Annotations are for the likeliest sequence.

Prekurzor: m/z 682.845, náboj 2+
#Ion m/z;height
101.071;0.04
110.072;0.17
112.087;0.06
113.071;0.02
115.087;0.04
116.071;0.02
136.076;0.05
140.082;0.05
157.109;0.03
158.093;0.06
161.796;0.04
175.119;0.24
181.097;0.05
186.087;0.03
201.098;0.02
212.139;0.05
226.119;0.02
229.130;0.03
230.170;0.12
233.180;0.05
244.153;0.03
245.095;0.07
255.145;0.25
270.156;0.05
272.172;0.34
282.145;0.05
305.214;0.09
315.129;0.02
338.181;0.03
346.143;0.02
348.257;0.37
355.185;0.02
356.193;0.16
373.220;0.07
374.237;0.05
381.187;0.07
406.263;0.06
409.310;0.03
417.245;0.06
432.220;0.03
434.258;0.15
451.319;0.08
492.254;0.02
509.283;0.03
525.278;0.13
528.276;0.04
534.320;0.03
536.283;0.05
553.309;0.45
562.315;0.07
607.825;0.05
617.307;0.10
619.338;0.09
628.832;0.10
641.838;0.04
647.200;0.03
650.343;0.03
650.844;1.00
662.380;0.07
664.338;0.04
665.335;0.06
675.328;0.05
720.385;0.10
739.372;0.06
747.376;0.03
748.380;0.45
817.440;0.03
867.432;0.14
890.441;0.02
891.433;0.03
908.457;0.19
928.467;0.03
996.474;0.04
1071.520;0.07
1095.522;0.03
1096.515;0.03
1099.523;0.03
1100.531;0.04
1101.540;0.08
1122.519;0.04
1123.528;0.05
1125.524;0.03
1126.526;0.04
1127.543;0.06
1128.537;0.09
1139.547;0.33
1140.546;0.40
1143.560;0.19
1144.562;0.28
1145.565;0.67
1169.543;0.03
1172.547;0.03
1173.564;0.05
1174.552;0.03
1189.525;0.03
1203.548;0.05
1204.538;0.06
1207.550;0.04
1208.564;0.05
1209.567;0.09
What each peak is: 175.119 -> y1 +R, 272.172 -> y2 +P, 373.220 -> y3 +T, 617.307 -> y5 +PM[Oxidation], 434.258 -> b1 +[TMTpro]-E, 562.315 -> b2 +Q, 619.338 -> b3 +G, 748.380 -> b4 +E, 157.109 -> y1-H2O, 158.093 -> y1-NH3, 255.145 -> y2-NH3, 356.193 -> y3-NH3, 553.309 -> y5-CH4SO, 739.372 -> y7-CH4SO, 867.432 -> y8-CH4SO, 928.467 -> b6-CH4SO, 406.263 -> a1, 534.320 -> a2, 720.385 -> a4, 650.844 -> parent-CH4SO 2+, 315.129 -> internal QGE, 346.143 -> internal PM[Oxidation]T, 101.071 -> immonium Q, 112.087 -> immonium R-NH3, 305.214 -> whole tag
ID: [TMTpro]-EQGEPM[Oxidation]TPR (0.99)
Modified residues: a TMTpro tag on the N-terminus and oxidation on M6 | Elemental formula: C50[13C]7H94N14[15N]2O20S | Theoretical neutral mass: 1363.6727 Da | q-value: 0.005 | Protein's organism: Homo sapiens | Residues the ladder does not order: P5-M6

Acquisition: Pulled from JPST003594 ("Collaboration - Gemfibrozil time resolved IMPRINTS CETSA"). Origin (species): Homo sapiens. The sample: strain: PC3; fraction: 18. The peptides come from proteins digested with trypsin. Peptides were fragmented with HCD and the spectra were recorded on Q Exactive.